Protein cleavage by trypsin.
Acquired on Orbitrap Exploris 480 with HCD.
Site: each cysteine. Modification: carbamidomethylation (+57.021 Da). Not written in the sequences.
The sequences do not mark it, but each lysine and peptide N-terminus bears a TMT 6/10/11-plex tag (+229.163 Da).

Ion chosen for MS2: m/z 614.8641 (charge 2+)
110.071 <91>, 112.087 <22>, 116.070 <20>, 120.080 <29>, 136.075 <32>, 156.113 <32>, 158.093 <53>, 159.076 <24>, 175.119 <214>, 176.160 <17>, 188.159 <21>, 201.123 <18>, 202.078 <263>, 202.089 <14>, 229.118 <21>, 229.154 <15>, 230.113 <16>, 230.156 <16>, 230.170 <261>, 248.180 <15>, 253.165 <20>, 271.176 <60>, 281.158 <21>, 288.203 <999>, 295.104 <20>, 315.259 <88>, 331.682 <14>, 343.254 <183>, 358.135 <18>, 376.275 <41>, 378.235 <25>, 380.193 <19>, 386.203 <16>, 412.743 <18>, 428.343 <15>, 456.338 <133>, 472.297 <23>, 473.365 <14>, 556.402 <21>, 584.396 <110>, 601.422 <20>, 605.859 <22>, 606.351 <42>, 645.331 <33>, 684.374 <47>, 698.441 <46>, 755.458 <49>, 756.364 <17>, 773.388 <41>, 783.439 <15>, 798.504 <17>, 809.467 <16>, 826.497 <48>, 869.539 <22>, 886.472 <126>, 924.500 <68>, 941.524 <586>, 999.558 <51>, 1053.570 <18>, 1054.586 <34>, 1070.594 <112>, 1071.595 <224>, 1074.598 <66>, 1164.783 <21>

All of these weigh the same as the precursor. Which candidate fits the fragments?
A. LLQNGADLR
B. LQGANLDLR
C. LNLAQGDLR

Pick A, LLQNGADLR. How many b and y ions match? 12 for A, 6 for B and 6 for C.

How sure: 0.99
Fragment matches: 175.119 is y1 | 288.203 is y2 | 645.331 is y6 | 773.388 is y7 | 886.472 is y8 | 343.254 is b1 | 456.338 is b2 | 584.396 is b3 | 698.441 is b4 | 755.458 is b5 | 826.497 is b6 | 941.524 is b7 | 158.093 is y1-NH3 | 271.176 is y2-NH3 | 386.203 is y3-NH3 | 756.364 is y7-NH3 | 809.467 is b6-NH3 | 924.500 is b7-NH3 | 315.259 is a1 | 428.343 is a2 | 556.402 is a3 | 798.504 is a6 | 605.859 is precursor-H2O²⁺ | 606.351 is precursor-NH3²⁺ | 201.123 is internal-DL-CO | 229.118 is internal-DL | 358.135 is internal-NGAD | 112.087 is immonium R-NH3 | 230.170 is tag ion